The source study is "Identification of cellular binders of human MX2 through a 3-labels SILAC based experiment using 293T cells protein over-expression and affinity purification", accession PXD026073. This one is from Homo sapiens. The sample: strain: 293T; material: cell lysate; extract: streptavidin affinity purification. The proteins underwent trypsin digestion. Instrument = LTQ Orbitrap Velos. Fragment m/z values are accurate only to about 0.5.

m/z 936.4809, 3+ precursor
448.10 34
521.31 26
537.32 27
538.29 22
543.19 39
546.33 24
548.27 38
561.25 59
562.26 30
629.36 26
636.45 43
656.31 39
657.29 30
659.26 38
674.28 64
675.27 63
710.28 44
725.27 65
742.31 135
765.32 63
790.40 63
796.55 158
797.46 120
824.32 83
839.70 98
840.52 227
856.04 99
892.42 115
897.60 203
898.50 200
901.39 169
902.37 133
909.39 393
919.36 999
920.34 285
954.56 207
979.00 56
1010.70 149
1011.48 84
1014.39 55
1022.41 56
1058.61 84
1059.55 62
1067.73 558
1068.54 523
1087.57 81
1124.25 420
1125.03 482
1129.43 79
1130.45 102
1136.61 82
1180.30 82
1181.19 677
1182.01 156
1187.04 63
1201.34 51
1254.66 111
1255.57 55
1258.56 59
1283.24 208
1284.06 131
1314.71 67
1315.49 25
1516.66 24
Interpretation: DGAGFLINLIDSPGHVDFSSEVTAALR(+6.02) (0.99)
Calculated monoisotopic mass: 2806.4233 Da
Error: -0.9 ppm
From protein: Elongation factor 2 (EEF2, P13639)
Position in protein: 94-120
Precursor neutral mass: 2806.421 Da
Order not shown by the fragments: D1-G4, P13-S20, T23-R27
Ions assigned: 537.32 y(5), 636.45 y(6), 765.32 y(7), 796.55 y(15)^2, 839.70 y(16)^2, 897.60 y(17)^2, 1010.70 y(19)^2, 1067.73 y(20)^2, 1124.25 y(21)^2, 1254.66 y(23)^2, 448.10 b(5), 561.25 b(6), 674.28 b(7), 901.39 b(9), 1014.39 b(10), 1129.43 b(11), 1058.61 y(20)-H2O^2, 543.19 b(6)-H2O, 656.31 b(7)-H2O